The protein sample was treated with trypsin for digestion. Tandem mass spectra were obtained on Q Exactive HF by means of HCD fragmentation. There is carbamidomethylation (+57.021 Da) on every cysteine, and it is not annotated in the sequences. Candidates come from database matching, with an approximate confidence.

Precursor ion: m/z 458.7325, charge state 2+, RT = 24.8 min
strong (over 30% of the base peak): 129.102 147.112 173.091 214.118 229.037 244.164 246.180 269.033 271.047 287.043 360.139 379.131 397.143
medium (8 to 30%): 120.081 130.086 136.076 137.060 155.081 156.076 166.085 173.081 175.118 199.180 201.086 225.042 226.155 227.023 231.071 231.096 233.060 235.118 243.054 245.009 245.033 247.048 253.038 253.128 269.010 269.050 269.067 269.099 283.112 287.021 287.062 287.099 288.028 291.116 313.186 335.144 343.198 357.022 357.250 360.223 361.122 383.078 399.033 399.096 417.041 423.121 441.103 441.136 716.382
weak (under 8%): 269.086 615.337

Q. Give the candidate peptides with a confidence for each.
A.
#1 AETEEIPK: 0.99

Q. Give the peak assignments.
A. 244.164 [y2] | 173.091 [a2] | 147.112 [y1] | 129.102 [y1-H2O] | 360.139 [int(ETE)] | 201.086 [b2] | 716.382 [y6] | 130.086 [y1-NH3] | 226.155 [y2-H2O] | 357.250 [y3] | 615.337 [y5]

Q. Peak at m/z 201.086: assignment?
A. At m/z 201.086 the ion is b2, which denotes the first 2 residues (AE), charge 1+.

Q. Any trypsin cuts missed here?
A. No, none.

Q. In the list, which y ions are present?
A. y1, y2, y3, y5 and y6.